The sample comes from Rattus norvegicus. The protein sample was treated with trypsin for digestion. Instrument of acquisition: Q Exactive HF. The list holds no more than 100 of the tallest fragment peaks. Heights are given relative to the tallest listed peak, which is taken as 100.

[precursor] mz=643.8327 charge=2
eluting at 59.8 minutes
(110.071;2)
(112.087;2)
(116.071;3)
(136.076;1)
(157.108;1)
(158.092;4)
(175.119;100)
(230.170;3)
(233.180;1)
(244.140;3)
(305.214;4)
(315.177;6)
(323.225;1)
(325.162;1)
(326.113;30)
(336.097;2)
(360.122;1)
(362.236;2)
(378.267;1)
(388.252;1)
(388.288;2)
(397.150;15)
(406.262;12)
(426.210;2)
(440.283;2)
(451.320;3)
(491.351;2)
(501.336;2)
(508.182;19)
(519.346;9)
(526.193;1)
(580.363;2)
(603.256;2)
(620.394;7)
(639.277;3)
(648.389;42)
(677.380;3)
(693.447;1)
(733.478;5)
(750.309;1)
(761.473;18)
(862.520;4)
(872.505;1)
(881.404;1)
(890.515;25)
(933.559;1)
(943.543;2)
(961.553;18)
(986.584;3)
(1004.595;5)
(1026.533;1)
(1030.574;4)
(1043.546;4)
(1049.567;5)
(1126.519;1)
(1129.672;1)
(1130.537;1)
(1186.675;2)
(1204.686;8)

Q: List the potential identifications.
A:
  [+304.2071]-TLEIEAC[+47.9847]R (prob. 90%)

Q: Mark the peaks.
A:
* 175.119 = y1
* 326.113 = y2
* 397.150 = y3
* 526.193 = y4
* 639.277 = y5
* 881.404 = y7
* 406.262 = b1
* 519.346 = b2
* 648.389 = b3
* 761.473 = b4
* 890.515 = b5
* 961.553 = b6
* 157.108 = y1-H2O
* 158.092 = y1-NH3
* 508.182 = y4-H2O
* 750.309 = y6-H2O
* 501.336 = b2-H2O
* 872.505 = b5-H2O
* 943.543 = b6-H2O
* 378.267 = a1
* 491.351 = a2
* 620.394 = a3
* 733.478 = a4
* 862.520 = a5
* 933.559 = a6
* 112.087 = imm R-NH3
* 305.214 = tag ion

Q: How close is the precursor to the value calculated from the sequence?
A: The computed m/z is 643.8327; the error is therefore 0.0 ppm.

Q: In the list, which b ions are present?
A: b1, b2, b3, b4, b5 and b6.

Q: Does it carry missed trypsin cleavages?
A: No missed cleavages.

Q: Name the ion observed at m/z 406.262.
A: The ion observed at m/z 406.262 is b1. It represents the first residue (T), charge 1+.